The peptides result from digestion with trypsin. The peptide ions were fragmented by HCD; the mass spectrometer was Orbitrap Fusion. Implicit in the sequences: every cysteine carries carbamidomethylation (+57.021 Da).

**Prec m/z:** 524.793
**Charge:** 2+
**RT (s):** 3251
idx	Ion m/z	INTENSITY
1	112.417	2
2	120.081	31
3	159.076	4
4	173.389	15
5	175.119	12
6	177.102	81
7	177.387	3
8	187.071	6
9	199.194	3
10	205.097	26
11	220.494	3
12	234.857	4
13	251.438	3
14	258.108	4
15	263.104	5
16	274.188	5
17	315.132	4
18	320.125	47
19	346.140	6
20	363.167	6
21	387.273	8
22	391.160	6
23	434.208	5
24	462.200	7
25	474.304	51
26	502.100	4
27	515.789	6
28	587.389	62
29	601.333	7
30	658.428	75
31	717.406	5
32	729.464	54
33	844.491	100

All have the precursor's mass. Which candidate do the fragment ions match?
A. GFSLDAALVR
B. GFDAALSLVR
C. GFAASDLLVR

B; GFDAALSLVR. The b and y ion matches total 5 for A, 12 for B and 6 for C.

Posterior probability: 99%
Ion assignments: 175.119 = y1 | 274.188 = y2 | 387.273 = y3 | 474.304 = y4 | 587.389 = y5 | 658.428 = y6 | 729.464 = y7 | 844.491 = y8 | 205.097 = b2 | 320.125 = b3 | 391.160 = b4 | 462.200 = b5 | 177.102 = a2 | 363.167 = a4 | 434.208 = a5 | 515.789 = prec-H2O^2 | 159.076 = int(DA-CO) | 187.071 = int(DA) | 258.108 = int(DAA) | 263.104 = int(FD) | 120.081 = Imm-F